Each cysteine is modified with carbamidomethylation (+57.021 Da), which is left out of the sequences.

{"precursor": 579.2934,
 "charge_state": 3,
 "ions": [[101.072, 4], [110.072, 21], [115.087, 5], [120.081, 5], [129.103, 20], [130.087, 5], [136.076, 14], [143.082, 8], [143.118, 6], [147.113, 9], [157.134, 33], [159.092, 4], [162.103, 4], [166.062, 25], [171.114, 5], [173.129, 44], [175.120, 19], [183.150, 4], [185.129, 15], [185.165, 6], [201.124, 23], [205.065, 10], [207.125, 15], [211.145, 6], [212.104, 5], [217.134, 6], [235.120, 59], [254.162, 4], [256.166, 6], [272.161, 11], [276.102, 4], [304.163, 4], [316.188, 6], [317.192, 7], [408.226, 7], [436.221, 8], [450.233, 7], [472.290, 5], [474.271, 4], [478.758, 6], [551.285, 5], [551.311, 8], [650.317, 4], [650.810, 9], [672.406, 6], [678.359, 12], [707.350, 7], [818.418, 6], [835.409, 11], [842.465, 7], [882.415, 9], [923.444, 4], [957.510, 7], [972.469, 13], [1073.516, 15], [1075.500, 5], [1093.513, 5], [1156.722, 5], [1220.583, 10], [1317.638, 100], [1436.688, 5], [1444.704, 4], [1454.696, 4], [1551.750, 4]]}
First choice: ALPHPFTHQQQFER (very strong)
PTMs: none
Chemical formula: C79H114N24O21
Theoretical neutral mass: 1734.8590 Da
Precursor error: -0.4 ppm
Share of listed intensity explained: 39%
Bonds covered: 10 of 13
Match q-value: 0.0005
Protein match: U3 small nucleolar RNA-associated protein 14 homolog B (Utp14b, Q6EJB6)
Species: Mus musculus
Measured neutral mass: 1734.858 Da
Stretches of unproven order: A1-L2, Q10-F12
Annotated peaks: Q immonium (101.07), H immonium (110.07), F immonium (120.08), a2 (157.13), y1 (175.12), b2 (185.13), y2 (304.16), y10-H2O^2 (650.32), y10-NH3^2 (650.81), y5 (707.35), y6 (835.41), y7 (972.47), y8 (1073.52), y9 (1220.58), y10 (1317.64), y11-H2O (1436.69), y11 (1454.70), y12 (1551.75)

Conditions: Species of origin: Mus musculus. Digestion was done with trypsin. Instrument | Q Exactive HF. Note that fragments of known charge are reported as if singly charged.